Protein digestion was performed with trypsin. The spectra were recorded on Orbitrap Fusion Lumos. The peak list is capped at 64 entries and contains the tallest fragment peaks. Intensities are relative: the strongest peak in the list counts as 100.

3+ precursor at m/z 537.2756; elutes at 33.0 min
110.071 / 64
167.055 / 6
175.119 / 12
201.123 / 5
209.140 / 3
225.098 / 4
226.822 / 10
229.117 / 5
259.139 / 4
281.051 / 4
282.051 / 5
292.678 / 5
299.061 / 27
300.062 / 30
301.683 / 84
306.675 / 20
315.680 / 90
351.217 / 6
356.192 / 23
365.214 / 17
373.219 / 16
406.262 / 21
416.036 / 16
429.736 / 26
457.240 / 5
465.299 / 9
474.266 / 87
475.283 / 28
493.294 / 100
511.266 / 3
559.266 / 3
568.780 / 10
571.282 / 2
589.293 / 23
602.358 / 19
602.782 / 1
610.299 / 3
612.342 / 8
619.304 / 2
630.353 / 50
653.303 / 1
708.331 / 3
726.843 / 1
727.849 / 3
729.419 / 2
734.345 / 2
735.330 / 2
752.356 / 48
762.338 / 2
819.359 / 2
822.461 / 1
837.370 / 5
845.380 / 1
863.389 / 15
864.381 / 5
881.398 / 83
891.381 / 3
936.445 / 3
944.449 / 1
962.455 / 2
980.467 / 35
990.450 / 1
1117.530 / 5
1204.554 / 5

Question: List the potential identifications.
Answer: [TMTpro]-TSHVEYDTPTR
Est. probability: 99%

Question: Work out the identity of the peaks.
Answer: b2 493.294, b3^2+ 315.680, y4 474.266, y7 881.398, imm(H) 110.071, b3 630.353, y6 752.356, y8 980.467, b2-H2O 475.283, b5^2+ 429.736, y3-NH3 356.192, y5 589.293, b1 406.262, b3-H2O^2+ 306.675, a3 602.358, b4^2+ 365.214, y3 373.219, y7-H2O 863.389, y1 175.119, b7^2+ 568.780, a2 465.299, b3-H2O 612.342, y4-NH3 457.240, VE internal 229.117, y9 1117.530, VE-CO internal 201.123, y10 1204.554, SH internal 225.098, y2-NH3 259.139, b6^2+ 511.266, y9^2+ 559.266, b8-H2O^2+ 610.299, y5-H2O 571.282, b4 729.419, y6-H2O 734.345, y8-H2O 962.455, b8^2+ 619.304, y6-NH3 735.330, y10^2+ 602.782

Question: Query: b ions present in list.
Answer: b1, b2, b3, b4, b5, b6, b7 and b8.

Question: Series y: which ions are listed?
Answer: y1, y3, y4, y5, y6, y7, y8, y9 and y10.